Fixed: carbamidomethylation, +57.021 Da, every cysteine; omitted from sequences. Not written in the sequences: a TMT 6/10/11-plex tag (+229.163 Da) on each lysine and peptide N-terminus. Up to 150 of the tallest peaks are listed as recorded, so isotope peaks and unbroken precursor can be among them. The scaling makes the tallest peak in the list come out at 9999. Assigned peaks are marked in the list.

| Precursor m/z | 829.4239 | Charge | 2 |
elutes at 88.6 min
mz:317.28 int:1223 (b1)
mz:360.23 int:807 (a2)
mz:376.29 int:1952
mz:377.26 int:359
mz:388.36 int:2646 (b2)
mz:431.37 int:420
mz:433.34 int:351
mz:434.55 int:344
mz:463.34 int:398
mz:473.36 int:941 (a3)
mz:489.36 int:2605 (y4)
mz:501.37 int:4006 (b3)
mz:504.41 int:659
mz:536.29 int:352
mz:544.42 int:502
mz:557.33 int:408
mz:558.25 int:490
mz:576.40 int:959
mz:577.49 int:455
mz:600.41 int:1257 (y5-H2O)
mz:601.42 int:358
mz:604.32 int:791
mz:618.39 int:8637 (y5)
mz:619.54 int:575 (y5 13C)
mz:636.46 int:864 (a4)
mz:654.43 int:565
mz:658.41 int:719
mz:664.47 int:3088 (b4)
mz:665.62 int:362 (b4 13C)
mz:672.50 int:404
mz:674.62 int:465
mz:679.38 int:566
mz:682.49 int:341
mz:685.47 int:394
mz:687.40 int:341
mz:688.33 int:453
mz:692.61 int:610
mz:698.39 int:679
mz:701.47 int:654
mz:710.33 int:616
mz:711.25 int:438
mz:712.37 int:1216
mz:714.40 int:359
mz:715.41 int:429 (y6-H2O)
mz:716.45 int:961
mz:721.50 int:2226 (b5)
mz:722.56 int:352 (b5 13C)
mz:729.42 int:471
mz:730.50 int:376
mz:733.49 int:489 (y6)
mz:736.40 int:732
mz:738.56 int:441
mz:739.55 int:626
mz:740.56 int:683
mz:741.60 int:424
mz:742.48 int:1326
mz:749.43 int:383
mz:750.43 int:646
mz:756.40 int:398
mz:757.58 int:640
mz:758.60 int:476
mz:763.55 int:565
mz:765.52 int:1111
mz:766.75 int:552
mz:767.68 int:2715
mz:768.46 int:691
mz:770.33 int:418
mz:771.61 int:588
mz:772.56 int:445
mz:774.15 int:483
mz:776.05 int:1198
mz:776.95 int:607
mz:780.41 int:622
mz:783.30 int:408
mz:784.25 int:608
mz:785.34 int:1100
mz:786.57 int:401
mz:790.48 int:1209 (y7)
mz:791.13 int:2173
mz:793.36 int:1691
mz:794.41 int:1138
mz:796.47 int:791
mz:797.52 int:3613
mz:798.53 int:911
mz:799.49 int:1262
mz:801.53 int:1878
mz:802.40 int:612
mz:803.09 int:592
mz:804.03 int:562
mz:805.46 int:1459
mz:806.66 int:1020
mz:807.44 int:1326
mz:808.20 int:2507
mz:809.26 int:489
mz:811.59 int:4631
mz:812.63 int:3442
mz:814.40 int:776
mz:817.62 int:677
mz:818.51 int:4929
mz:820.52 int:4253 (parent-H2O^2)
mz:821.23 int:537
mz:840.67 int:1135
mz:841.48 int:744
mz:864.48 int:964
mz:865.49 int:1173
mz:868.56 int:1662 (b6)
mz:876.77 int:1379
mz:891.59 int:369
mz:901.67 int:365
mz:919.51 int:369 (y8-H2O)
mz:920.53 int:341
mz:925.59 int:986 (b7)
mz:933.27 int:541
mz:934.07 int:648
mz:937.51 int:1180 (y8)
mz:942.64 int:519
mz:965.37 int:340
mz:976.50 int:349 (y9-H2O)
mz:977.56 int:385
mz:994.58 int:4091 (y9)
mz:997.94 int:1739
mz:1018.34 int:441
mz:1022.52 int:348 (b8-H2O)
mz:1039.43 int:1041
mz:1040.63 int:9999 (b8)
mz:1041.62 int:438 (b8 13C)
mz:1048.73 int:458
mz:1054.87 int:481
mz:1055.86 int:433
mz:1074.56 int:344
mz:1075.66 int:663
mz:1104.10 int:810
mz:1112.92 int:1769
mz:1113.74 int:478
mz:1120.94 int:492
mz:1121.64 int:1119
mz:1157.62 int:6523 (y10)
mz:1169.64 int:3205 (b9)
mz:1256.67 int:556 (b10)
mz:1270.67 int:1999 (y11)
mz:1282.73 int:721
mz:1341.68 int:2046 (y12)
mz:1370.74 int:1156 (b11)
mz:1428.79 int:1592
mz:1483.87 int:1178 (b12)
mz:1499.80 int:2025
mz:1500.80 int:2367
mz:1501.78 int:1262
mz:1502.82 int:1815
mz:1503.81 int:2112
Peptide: SAIYGFGDQ(+0.98)SNLR [99%]
PTMs: deamidation on Q9
Calculated monoisotopic mass: 1656.8310 Da
Matched intensity: 40%
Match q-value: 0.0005
Species: Homo sapiens
Measured neutral mass: 1656.833 Da
Order not shown by the fragments: none

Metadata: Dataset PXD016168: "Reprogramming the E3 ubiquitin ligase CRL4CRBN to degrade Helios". Derived from Homo sapiens. Digestion: trypsin. Acquisition: CID on Orbitrap Fusion Lumos. Fragments were measured at unit resolution, so match them within 0.5 m/z.